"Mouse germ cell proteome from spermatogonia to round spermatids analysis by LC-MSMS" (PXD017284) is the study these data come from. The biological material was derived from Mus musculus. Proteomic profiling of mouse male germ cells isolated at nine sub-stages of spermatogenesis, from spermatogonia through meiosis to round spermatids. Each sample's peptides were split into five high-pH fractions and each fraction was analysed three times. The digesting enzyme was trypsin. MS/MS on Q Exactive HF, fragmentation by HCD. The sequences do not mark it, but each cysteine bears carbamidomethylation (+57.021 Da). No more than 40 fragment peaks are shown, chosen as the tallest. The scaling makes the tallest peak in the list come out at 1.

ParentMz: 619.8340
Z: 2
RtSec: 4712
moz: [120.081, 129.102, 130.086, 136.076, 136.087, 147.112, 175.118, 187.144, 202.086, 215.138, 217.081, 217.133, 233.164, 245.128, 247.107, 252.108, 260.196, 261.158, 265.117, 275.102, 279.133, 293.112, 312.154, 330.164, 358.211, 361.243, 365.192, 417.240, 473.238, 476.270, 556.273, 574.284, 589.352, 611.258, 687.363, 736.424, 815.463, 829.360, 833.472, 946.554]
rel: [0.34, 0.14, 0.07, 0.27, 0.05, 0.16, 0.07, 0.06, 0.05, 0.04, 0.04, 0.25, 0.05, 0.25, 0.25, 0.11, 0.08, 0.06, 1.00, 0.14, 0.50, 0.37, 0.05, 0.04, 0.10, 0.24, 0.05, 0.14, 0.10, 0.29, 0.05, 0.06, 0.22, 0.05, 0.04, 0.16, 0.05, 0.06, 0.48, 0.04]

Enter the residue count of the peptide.
Peptide length = 10 residues.

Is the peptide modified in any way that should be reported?
Yes. Present: deamidation on N7.

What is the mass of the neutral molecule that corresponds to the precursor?
The neutral mass is 1237.653 Da, from (m/z − 1.00728) × 2.

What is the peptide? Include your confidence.
* EYLPFLN[+0.9840]TLK (0.99)

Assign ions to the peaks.
147.11 y1 +K
260.20 y2 +L
361.24 y3 +T
476.27 y4 +N[+0.9840]
589.35 y5 +L
736.42 y6 +F
833.47 y7 +P
417.24 y7(2+)
946.55 y8 +L
293.11 b2 +EY
129.10 y1-18
130.09 y1-17
815.46 y7-18
275.10 b2-18
265.12 a2
187.14 int TL-28
215.14 int TL
217.08 int N[+0.9840]T
217.13 int PF-28
233.16 int FL-28
245.13 int PF
261.16 int FL
312.15 int LN[+0.9840]T-18
330.16 int LN[+0.9840]T
358.21 int LPF
473.24 int PFLN[+0.9840]
574.28 int PFLN[+0.9840]T
120.08 imm(F)
136.08 imm(Y)

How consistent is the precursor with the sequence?
Calculated m/z: 619.8370; error: -4.8 ppm.

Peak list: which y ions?
y1, y2, y3, y4, y5, y6, y7 and y8.